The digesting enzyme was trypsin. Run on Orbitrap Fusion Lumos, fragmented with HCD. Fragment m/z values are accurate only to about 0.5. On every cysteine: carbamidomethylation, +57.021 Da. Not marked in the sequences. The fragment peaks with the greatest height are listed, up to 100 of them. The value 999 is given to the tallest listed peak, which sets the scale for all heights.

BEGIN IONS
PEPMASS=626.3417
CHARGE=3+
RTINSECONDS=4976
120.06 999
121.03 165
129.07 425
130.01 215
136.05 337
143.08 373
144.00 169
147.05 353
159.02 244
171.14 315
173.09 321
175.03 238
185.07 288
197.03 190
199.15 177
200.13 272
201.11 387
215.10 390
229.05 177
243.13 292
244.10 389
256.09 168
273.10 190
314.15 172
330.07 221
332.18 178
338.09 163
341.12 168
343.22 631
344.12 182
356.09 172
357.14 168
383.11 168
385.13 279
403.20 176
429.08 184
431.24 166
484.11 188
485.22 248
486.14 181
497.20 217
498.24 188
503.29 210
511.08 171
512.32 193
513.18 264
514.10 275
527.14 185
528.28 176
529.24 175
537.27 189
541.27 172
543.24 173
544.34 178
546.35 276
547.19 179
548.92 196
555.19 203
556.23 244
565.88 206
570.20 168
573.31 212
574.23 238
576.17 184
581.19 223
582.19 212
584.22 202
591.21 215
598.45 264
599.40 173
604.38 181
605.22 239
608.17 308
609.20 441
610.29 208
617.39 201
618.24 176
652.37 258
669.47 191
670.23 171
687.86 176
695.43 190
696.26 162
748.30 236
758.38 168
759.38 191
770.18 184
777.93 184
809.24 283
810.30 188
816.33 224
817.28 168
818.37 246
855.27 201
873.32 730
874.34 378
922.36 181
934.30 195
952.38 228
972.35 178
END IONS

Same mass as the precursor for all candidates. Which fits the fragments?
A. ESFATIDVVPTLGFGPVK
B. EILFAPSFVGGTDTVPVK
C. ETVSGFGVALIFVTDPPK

The answer is B. Tally of matched b and y ions: 7 for A, 16 for B and 7 for C.

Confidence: very high
Explained peaks: 147.05 [y1 +K], 343.22 [y3 +PV], 543.24 [y5 +TV], 759.38 [y7 +TD], 816.33 [y8 +G], 873.32 [y9 +G], 652.37 [y13^2+], 687.86 [y14^2+ +A], 243.13 [b2 +EI], 356.09 [b3 +L], 503.29 [b4 +F], 574.23 [b5 +A], 758.38 [b7 +PS], 129.07 [y1-18], 485.22 [b4-18], 556.23 [b5-18], 215.10 [a2], 120.06 [immonium F], 874.34 [y9 isotope]